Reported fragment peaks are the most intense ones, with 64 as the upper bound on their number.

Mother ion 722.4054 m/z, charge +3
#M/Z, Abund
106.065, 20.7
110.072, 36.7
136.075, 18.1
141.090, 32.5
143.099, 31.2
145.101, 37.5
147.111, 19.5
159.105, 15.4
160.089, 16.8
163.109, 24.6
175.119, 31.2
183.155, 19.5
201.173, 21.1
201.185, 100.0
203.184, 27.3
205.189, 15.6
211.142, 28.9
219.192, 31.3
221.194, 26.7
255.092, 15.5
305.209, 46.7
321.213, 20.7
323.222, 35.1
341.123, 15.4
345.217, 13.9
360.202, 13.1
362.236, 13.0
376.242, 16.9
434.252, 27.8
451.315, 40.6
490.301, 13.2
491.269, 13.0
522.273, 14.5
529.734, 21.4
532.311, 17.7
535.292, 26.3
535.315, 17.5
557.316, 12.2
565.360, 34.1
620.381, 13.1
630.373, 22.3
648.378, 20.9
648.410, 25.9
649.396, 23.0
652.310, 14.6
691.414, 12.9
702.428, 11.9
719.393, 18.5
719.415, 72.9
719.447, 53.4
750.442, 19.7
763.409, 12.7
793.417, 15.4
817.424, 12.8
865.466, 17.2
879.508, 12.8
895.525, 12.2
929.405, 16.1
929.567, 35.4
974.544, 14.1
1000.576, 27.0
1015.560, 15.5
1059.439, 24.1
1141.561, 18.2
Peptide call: (itraq8)-ETLAPLAATQDNANK(itraq8), confident
Error: -0.3 ppm
Cleavages seen: 10 of 14
From protein: glucan endo-1,3-beta-D-glucosidase (Ahy_B06g080309, A0A444YHM1)
Taxon: Arachis hypogaea
Residues whose order the peaks leave open: P5-L6, A8-Q10, N12-A13
What each peak is: 719.415: b(4); 305.209: whole tag; 451.315: y(1); 929.567: b(6); 565.360: y(2); 434.252: b(1); 1000.576: b(7); 535.292: b(2); 630.373: b(3)-H2O; 648.378: b(3); 750.442: y(4); 865.466: y(5); 620.381: a(3)

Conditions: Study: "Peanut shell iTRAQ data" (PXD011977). Source organism: Arachis hypogaea. The sample: run type: fraction series; material: shell; extract: high-pH reversed-phase peptide fraction; itraq channels: mixed treatment conditions. Digestion was done with trypsin. Recorded on TripleTOF 5600.